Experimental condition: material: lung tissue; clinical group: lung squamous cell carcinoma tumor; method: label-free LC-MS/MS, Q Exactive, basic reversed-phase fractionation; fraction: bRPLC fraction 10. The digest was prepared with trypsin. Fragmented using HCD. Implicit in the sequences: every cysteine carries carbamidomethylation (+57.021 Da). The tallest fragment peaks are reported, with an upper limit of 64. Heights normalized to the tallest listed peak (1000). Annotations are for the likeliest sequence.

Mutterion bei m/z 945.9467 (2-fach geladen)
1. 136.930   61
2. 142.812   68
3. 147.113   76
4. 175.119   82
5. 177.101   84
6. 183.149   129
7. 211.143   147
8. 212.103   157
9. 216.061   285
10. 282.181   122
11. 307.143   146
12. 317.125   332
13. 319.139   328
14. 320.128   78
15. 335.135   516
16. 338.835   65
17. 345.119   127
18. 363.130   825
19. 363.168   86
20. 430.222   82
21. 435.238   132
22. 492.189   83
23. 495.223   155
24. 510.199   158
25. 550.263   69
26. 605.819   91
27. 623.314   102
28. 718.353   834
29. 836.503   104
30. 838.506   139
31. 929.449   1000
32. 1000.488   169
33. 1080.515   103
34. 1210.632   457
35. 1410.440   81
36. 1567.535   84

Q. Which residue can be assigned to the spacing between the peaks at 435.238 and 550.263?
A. A gap of 115.025 fits aspartate (D), residue mass 115.027.

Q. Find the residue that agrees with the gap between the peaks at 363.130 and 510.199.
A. Subtraction gives 147.069, which matches the residue mass of phenylalanine (F) (147.068).

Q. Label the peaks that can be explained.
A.
ion	m/z
y(1)	147.113
y(2)	307.143
y(3)	435.238
y(4)	550.263
y(6)	718.353
y(8)	929.449
y(9)	1000.488
y(11)	1210.632
y(11)^2	605.819
b(2)	216.061
b(3)	363.130
b(4)	510.199
b(3)-H2O	345.119
b(4)-H2O	492.189
a(3)	335.135
internal PL-CO	183.149
internal PL	211.143
internal NP	212.103
internal PLA	282.181
internal FGN	319.139
internal PNPAD	495.223
internal PNPADK	623.314

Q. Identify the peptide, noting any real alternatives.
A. [Carbamyl]-DGFFGNPLAPNPADKCK
Match confidence: 99%

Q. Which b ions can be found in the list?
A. b2, b3 and b4.